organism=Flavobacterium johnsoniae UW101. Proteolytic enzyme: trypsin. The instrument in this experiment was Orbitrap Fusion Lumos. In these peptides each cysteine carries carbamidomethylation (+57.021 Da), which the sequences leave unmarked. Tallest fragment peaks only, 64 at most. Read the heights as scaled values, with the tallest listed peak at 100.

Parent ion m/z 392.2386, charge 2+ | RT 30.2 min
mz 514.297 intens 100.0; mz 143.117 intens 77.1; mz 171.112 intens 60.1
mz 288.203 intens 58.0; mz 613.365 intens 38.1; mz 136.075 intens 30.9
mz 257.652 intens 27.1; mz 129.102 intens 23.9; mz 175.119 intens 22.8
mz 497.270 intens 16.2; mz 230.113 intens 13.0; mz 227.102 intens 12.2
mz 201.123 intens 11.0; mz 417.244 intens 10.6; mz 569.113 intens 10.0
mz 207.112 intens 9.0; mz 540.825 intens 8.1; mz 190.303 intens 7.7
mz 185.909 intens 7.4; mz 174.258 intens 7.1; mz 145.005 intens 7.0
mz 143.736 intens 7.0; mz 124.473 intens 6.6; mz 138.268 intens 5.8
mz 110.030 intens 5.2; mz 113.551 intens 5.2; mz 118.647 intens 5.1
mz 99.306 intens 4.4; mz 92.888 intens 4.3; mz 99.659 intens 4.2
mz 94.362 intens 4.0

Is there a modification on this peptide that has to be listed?
No reportable modification.

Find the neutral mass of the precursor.
It comes to 782.463 Da, via (m/z − 1.00728) × 2.

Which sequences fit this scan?
AVVPELR
Est. probability: 0.99

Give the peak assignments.
514.297 y4
143.117 a2
171.112 b2
288.203 y2
613.365 y5
257.652 y4 2+
175.119 y1
497.270 y4-NH3
227.102 int. PE
417.244 y3